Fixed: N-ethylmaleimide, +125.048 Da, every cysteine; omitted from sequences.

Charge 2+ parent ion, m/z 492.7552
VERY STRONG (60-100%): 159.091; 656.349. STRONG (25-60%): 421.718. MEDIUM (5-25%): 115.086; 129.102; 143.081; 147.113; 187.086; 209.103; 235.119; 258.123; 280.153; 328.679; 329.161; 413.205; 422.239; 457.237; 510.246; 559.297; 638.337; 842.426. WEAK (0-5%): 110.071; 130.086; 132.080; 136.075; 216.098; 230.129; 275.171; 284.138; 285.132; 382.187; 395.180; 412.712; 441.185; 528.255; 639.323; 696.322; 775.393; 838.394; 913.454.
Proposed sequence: AAWPHFQK (prob. 99%)
Mods: none
Molecular formula: C48H65N13O10
Calculated monoisotopic mass: 983.4977 Da
Precursor error: -1.9 ppm
Backbone bonds with an ion: 7 of 7
Observed mass: 983.496 Da
Marked peaks:
  110.071 Imm-H
  115.086 a2
  129.102 y1-H2O
  130.086 y1-NH3
  143.081 b2
  147.113 y1
  159.091 Imm-W
  230.129 internal AW-CO
  235.119 internal PH
  258.123 internal AW
  275.171 y2
  280.153 y4^2
  284.138 internal WP
  285.132 internal HF
  328.679 y5^2
  329.161 b3
  382.187 internal PHF
  413.205 y6-NH3^2
  421.718 y6^2
  422.239 y3
  457.237 y7^2
  510.246 internal PHFQ
  559.297 y4
  639.323 y5-NH3
  656.349 y5
  838.394 b7
  842.426 y6

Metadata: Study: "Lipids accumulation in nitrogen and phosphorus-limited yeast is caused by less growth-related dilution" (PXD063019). Species in the dataset: Yarrowia lipolytica and Rhodotorula toruloides. Experimental condition: strain: IFO0880; material: cells; method: label-free data-dependent acquisition, Orbitrap Fusion Lumos. Cleaved with trypsin. Method used for fragmentation: HCD.